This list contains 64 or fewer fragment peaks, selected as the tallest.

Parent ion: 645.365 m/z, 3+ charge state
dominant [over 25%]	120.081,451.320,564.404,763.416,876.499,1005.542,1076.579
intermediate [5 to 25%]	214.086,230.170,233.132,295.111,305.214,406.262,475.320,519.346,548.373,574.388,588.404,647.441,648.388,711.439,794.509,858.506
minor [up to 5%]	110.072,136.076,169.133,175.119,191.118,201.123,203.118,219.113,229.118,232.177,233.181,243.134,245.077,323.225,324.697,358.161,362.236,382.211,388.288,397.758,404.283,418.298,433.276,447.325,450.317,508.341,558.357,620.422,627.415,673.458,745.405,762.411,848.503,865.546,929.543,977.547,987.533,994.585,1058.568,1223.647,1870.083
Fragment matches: 451.320 (y_1), 564.404 (y_2), 711.439 (y_3), 858.506 (y_4), 929.543 (y_5), 406.262 (b_1), 519.346 (b_2), 648.388 (b_3), 763.416 (b_4), 876.499 (b_5), 1005.542 (b_6), 1076.579 (b_7), 1223.647 (b_8), 647.441 (y_3-CH4SO), 794.509 (y_4-CH4SO), 865.546 (y_5-CH4SO), 994.585 (y_6-CH4SO), 745.405 (b_4-H2O), 987.533 (b_6-H2O), 848.503 (a_5), 977.547 (a_6), 191.118 (int AF-CO), 201.123 (int DL-CO), 219.113 (int AF), 229.118 (int DL), 243.134 (int LE), 245.077 (int ED), 295.111 (int FM(+15.99)), 358.161 (int LED), 120.081 (Imm-F), 305.214 (tag ion)
Putative peptide: (+304.21)-TLEDLEAFM(+15.99)LK(+304.21)
Match probability: 99%
Molecular formula: C75[13C]14H146N14[15N]4O26S
Monoisotopic mass: 1933.0727 Da
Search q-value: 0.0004
Organism: Python bivittatus
Measured neutral mass: 1933.073 Da

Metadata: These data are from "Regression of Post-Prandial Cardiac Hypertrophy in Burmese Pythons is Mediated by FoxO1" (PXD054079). Sample from Python bivittatus. Sample conditions: material: heart ventricle tissue; mixed: pooled feeding timepoints (TMT multiplex). Digested with trypsin. The instrument was Q Exactive HF-X. Fragment m/z values are singly charged equivalents where a charge could be assigned, and as recorded otherwise.